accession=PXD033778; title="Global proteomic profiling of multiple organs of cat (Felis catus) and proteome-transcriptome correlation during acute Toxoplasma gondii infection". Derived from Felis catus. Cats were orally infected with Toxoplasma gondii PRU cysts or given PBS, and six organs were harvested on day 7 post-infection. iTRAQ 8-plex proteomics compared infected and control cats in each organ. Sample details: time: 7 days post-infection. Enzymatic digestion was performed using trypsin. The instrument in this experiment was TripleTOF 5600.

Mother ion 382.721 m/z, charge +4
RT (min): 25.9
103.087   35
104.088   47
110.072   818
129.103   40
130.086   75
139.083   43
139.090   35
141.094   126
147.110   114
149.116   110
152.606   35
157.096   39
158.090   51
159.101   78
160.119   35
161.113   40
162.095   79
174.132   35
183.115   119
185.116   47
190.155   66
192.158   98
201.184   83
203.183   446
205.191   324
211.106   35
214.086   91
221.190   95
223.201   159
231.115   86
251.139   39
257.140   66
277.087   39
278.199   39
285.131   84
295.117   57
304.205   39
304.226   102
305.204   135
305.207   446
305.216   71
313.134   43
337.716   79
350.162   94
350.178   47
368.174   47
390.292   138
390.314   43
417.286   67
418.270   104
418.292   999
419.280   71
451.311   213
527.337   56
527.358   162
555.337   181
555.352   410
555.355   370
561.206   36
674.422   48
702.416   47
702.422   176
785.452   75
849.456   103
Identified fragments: y1 +K[iTRAQ8plex] at 451.311, b1 +[iTRAQ8plex]-L at 418.292, b2 +H at 555.355, b3 +F at 702.422, b4 +M[Oxidation] at 849.456, b4-CH4SO at 785.452, a2 at 527.358, a3 at 674.422, internal HFM[Oxidation]E at 561.206, immonium H at 110.072
Candidates: {"[iTRAQ8plex]-LHFM[Oxidation]EVK[iTRAQ8plex]": "very likely, 95%"}
PTMs: an iTRAQ 8-plex tag on the N-terminus, oxidation on M4 and an iTRAQ 8-plex tag on K7
Molecular formula: C56[13C]14H114N16[15N]2O17S
Residues whose order the peaks leave open: E5-V6